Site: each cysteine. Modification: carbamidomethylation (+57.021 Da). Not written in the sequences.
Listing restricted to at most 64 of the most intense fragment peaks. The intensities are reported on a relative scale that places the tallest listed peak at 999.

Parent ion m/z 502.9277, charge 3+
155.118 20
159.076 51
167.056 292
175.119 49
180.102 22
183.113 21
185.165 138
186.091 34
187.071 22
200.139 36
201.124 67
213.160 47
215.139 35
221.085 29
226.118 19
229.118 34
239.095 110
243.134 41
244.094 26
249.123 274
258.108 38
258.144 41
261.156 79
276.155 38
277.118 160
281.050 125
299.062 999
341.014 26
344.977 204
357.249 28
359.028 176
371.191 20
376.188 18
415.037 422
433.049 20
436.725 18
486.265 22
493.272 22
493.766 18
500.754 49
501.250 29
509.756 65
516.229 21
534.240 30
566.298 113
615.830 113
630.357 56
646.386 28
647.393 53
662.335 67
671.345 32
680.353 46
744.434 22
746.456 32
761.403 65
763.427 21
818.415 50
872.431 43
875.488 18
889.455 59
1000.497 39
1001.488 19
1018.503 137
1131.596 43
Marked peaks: 276.16 -> y2; 534.24 -> y4; 662.34 -> y5; 761.40 -> y6; 889.46 -> y7; 1018.50 -> y8; 509.76 -> y8++; 1131.60 -> y9; 566.30 -> y9++; 615.83 -> y10++; 680.35 -> y11++; 277.12 -> b2; 376.19 -> b3; 258.14 -> y2-H2O; 516.23 -> y4-H2O; 872.43 -> y7-NH3; 436.73 -> y7-NH3++; 1000.50 -> y8-H2O; 500.75 -> y8-H2O++; 671.35 -> y11-H2O++; 249.12 -> a2; 371.19 -> internal IEQ
Leading candidate: FEVIEQVKEEEK (prob. 0.99)
Modified residues: none
Monoisotopic mass: 1505.7613 Da
Error: -0.0 ppm
Taxon: Aquifex aeolicus
Neutral mass: 1505.761 Da

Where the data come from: The sample comes from Aquifex aeolicus. Sample details: strain: VF5; material: cells; medium: SME mineral medium with thiosulfate under H2/CO2; time: late exponential phase; extract: total protein extract (5% SDS), S-Trap digestion. Proteins were proteolysed with trypsin. Spectra from Q Exactive, fragmentation method HCD.